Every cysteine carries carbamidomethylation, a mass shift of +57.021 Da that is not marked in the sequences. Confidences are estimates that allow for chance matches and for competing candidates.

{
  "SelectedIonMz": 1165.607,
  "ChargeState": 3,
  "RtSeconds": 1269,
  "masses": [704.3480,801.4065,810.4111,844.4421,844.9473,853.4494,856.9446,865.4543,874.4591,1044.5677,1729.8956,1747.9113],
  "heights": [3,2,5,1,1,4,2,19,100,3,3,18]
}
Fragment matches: 874.46: y14++, 1747.91: b16, 1729.90: b16-H2O
Top hit: FPAETYALVGQQVTLECFAFGNPVPRIKWR
ID confidence: tentative
Precursor neutral mass: 3493.799 Da

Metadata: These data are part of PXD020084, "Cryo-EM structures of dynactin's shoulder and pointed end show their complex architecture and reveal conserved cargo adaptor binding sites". Organism(s): Homo sapiens. Sample details: run type: fraction series; material: purified dynactin complex from brain; treatment: BS3 crosslinking; dose: 1.5 mM BS3; time: 2 hours crosslinking at 4 °C; extract: strong cation exchange crosslink enrichment; fraction: SCX fractions 24-27. Protein digestion was performed with trypsin. Instrument for these spectra: Orbitrap Fusion Lumos.